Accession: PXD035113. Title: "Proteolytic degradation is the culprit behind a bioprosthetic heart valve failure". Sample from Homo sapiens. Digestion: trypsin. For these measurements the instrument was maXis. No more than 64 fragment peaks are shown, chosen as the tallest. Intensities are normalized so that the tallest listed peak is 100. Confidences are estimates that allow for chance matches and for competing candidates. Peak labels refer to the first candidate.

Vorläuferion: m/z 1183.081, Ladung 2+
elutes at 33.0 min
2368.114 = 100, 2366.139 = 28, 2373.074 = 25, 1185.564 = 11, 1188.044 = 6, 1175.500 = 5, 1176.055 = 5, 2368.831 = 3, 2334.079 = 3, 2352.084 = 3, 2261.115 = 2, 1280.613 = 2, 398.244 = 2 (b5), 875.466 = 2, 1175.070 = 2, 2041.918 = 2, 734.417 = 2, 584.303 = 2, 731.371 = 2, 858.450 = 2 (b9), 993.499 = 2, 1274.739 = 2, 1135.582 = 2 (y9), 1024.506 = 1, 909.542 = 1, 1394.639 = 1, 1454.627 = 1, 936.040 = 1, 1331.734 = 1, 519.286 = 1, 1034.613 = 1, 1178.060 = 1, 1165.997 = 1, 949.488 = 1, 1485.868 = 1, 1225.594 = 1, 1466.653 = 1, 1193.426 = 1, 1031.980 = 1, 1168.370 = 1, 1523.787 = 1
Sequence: AALAAFNAQNNGSNFQLEEISR [60%] or none of these [40%]